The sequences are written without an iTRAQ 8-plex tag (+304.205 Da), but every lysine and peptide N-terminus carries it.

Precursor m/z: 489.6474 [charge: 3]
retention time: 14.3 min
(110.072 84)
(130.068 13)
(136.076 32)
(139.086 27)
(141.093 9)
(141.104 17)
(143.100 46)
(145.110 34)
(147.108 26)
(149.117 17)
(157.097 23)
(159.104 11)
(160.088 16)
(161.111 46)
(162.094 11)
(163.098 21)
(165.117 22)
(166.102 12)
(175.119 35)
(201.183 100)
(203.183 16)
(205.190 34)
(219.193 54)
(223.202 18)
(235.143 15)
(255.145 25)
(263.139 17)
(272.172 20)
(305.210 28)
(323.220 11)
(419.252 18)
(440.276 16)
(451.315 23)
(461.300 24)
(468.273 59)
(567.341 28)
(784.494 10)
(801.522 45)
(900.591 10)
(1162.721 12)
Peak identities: {"175.12": "y1 +R", "272.17": "y2 +P", "801.52": "y4 +PK", "900.59": "y5 +V", "468.27": "b1 +Y", "567.34": "b2 +V", "255.15": "y2-NH3", "784.49": "y4-NH3", "440.28": "a1", "136.08": "imm. Y", "305.21": "whole tag"}
Shortlist:
1) YVVPKPR (confidence 99%)
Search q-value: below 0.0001 | Order taken from the database: P4-K5

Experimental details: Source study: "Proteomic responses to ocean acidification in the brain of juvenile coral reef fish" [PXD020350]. Species of origin: Acanthochromis polyacanthus. The study examines how elevated CO2 (short-term, long-term developmental and inter-generational exposure) affects the brain proteome of 5-week-old juvenile spiny damselfish whose parents were either behaviourally sensitive or tolerant to elevated CO2. Pools of three brains per treatment and parental phenotype were labelled with iTRAQ 8-plex, giving two experiments (two family lines) each mixing four CO2 treatments for two parental phenotypes. Experimental condition: material: whole brain; time: juvenile, 5 weeks old; extract: protein, tryptic peptides, SCX fractionated; mixed channels: control and elevated CO2 (short-term, long-term, inter-generational) for sensitive and tolerant parental phenotypes. Cleaved with trypsin. The measurements were made on Q Exactive HF.